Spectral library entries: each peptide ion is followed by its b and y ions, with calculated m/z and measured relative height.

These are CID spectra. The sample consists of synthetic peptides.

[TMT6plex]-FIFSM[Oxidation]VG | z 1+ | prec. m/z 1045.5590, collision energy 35
1) (377.239, 18) b1
2) (490.323, 32) b2
3) (637.391, 42) b3
4) (669.328, 3) y6
5) (724.423, 38) b4
6) (871.459, 55) b5
7) (970.527, 100) b6

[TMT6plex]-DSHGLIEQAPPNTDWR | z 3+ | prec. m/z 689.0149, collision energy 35
1) (285.148, 1) b3++
2) (313.658, 4) b4++
3) (345.197, 1) b1
4) (361.198, 15) y2
5) (370.200, 6) b5++
6) (426.742, 9) b6++
7) (443.214, 15) y7++
8) (491.264, 14) b7++
9) (555.293, 44) b8++
10) (569.288, 2) b3
11) (577.273, 4) y4
12) (590.812, 100) b9++
13) (626.310, 2) b4
14) (639.338, 3) b10++
15) (739.394, 4) b5
16) (788.369, 5) y6
17) (852.478, 14) b6
18) (885.421, 58) y7
19) (956.458, 8) y8
20) (981.520, 2) b7
21) (1084.517, 3) y9
22) (1109.579, 1) b8
23) (1180.616, 10) b9
24) (1213.560, 2) y10

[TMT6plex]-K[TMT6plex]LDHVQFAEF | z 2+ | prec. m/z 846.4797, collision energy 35
1) (513.234, 4) y4
2) (526.337, 16) b5++
3) (587.428, 10) b1
4) (590.366, 75) b6++
5) (641.293, 4) y5
6) (663.900, 68) b7++
7) (699.419, 89) b8++
8) (700.512, 12) b2
9) (740.361, 2) y6
10) (763.940, 100) b9++
11) (815.539, 72) b3
12) (877.420, 23) y7
13) (952.598, 14) b4
14) (992.447, 4) y8
15) (1051.666, 18) b5
16) (1105.531, 2) y9
17) (1179.725, 4) b6

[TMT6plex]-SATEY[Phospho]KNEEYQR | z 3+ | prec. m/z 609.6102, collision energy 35
1) (175.119, 6) y1
2) (298.145, 1) y4++
3) (303.178, 11) y2
4) (317.202, 2) b1
5) (362.667, 4) y5++
6) (388.239, 7) b2
7) (419.688, 4) y6++
8) (466.241, 38) y3
9) (483.736, 12) y7++
10) (489.287, 26) b3
11) (495.231, 15) b6++
12) (552.252, 28) b7++
13) (595.283, 100) y4
14) (605.250, 5) y8++
15) (616.773, 3) b8++
16) (618.330, 40) b4
17) (669.772, 2) y9++
18) (681.295, 18) b9++
19) (720.296, 4) y10++
20) (724.326, 33) y5
21) (755.814, 9) y11++
22) (762.826, 11) b10++
23) (826.856, 11) b11++
24) (838.369, 51) y6
25) (861.359, 45) b5
26) (966.464, 3) y7
27) (989.454, 11) b6

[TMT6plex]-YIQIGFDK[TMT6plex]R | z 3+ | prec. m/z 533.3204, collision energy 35
1) (175.119, 4) y1
2) (266.692, 100) y2++
3) (324.206, 3) y3++
4) (393.234, 5) b1
5) (426.250, 2) y5++
6) (482.793, 3) y6++
7) (506.318, 8) b2
8) (546.822, 2) y7++
9) (603.364, 9) y8++
10) (634.376, 15) b3
11) (647.404, 1) y3
12) (712.421, 14) b8++
13) (747.460, 5) b4
14) (804.482, 6) b5
15) (851.494, 2) y5
16) (951.550, 2) b6
17) (1066.577, 34) b7

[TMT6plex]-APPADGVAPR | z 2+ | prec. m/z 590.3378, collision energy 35
1) (272.172, 3) y2
2) (301.207, 33) b1
3) (343.209, 2) y3
4) (391.711, 4) y8++
5) (398.260, 2) b2
6) (440.238, 31) y9++
7) (499.299, 100) y5
8) (566.350, 3) b4
9) (614.326, 3) y6
10) (681.377, 74) b5
11) (685.363, 2) y7
12) (738.398, 4) b6
13) (782.416, 8) y8
14) (837.467, 5) b7
15) (879.468, 74) y9
16) (908.504, 12) b8
17) (1005.557, 1) b9

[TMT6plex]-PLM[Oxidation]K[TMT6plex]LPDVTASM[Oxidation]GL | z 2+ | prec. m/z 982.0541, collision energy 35
1) (336.159, 2) y3
2) (423.191, 8) y4
3) (440.307, 11) b2
4) (494.228, 4) y5
5) (587.342, 5) b3
6) (595.276, 9) y6
7) (635.386, 100) b7++
8) (684.920, 34) b8++
9) (694.344, 19) y7
10) (735.444, 30) b9++
11) (762.404, 13) y12++
12) (770.962, 70) b10++
13) (809.371, 6) y8
14) (814.478, 42) b11++
15) (818.946, 2) y13++
16) (887.996, 50) b12++
17) (906.424, 66) y9
18) (916.507, 54) b13++
19) (944.600, 23) b4
20) (1019.508, 6) y10
21) (1057.684, 78) b5
22) (1154.737, 3) b6
23) (1269.764, 42) b7
24) (1368.833, 31) b8
25) (1376.766, 7) y11
26) (1469.880, 14) b9
27) (1523.801, 5) y12
28) (1540.917, 13) b10
29) (1627.949, 3) b11
30) (1636.885, 2) y13

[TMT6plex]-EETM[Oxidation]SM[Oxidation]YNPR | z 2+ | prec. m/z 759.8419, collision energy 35
1) (272.172, 1) y2
2) (359.213, 3) b1
3) (488.255, 5) b2
4) (589.303, 1) b3
5) (696.313, 100) y5
6) (736.339, 1) b4
7) (783.345, 1) y6
8) (1031.428, 3) y8
9) (1160.471, 1) y9
10) (1247.512, 4) b8

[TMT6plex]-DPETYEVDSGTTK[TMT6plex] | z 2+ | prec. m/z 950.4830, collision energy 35
1) (345.197, 48) b1
2) (376.276, 10) y1
3) (477.323, 8) y2
4) (571.292, 15) b3
5) (578.371, 4) y3
6) (635.393, 12) y4
7) (672.340, 8) b4
8) (722.425, 100) y5
9) (778.388, 8) y12++
10) (835.404, 14) b5
11) (837.452, 26) y6
12) (964.446, 22) b6
13) (1063.515, 16) b7
14) (1065.562, 18) y8
15) (1178.542, 80) b8
16) (1228.626, 15) y9
17) (1265.573, 6) b9
18) (1322.595, 3) b10
19) (1329.674, 19) y10
20) (1423.643, 3) b11
21) (1458.716, 2) y11
22) (1524.690, 4) b12
23) (1555.769, 81) y12

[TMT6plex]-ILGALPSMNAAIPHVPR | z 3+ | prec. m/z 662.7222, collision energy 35
1) (254.653, 2) y4++
2) (272.172, 10) y2
3) (303.180, 9) y5++
4) (343.254, 3) b1
5) (359.722, 2) y6++
6) (371.240, 4) y3
7) (395.240, 2) y7++
8) (430.759, 4) y8++
9) (456.338, 4) b2
10) (487.780, 2) y9++
11) (508.299, 7) y4
12) (513.360, 3) b3
13) (553.300, 2) y10++
14) (584.397, 12) b4
15) (596.816, 2) y11++
16) (605.352, 100) y5
17) (645.343, 18) y12++
18) (697.481, 60) b5
19) (718.436, 13) y6
20) (737.403, 2) y14++
21) (765.914, 3) y15++
22) (789.473, 21) y7
23) (794.534, 3) b6
24) (808.463, 9) b14++
25) (822.456, 1) y16++
26) (857.997, 30) b15++
27) (860.510, 9) y8
28) (881.566, 7) b7
29) (906.524, 1) b16++
30) (974.553, 8) y9
31) (1012.606, 4) b8
32) (1126.649, 1) b9
33) (1192.625, 1) y11
34) (1197.686, 2) b10
35) (1268.723, 3) b11
36) (1381.807, 5) b12

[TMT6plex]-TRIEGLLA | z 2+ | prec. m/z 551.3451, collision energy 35
1) (203.139, 3) y2
2) (365.226, 35) b4++
3) (393.737, 10) b5++
4) (450.279, 41) b6++
5) (487.319, 2) b2
6) (502.287, 2) y5
7) (506.821, 100) b7++
8) (729.446, 2) b4
9) (771.472, 2) y7
10) (786.467, 2) b5
11) (899.551, 18) b6
12) (1012.635, 1) b7

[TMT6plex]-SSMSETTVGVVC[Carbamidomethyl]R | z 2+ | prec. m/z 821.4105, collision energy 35
1) (317.202, 22) b1
2) (335.150, 7) y2
3) (345.192, 3) y6++
4) (395.716, 3) y7++
5) (404.234, 28) b2
6) (434.218, 17) y3
7) (533.286, 17) y4
8) (535.275, 33) b3
9) (554.277, 8) y10++
10) (590.308, 63) y5
11) (619.797, 12) y11++
12) (622.307, 23) b4
13) (663.313, 5) y12++
14) (689.376, 33) y6
15) (751.349, 72) b5
16) (790.424, 100) y7
17) (852.397, 25) b6
18) (891.472, 88) y8
19) (953.445, 45) b7
20) (1020.514, 30) y9
21) (1052.513, 52) b8
22) (1107.546, 77) y10
23) (1109.535, 50) b9
24) (1208.603, 53) b10
25) (1238.587, 32) y11
26) (1307.671, 32) b11
27) (1325.619, 43) y12
28) (1467.702, 37) b12

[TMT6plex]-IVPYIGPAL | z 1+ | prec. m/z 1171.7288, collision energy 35
1) (343.254, 7) b1
2) (357.213, 4) y4
3) (442.323, 48) b2
4) (470.297, 7) y5
5) (539.375, 3) b3
6) (633.361, 1) y6
7) (702.439, 55) b4
8) (730.413, 66) y7
9) (815.523, 90) b5
10) (829.482, 18) y8
11) (872.544, 56) b6
12) (969.597, 5) b7
13) (1040.634, 100) b8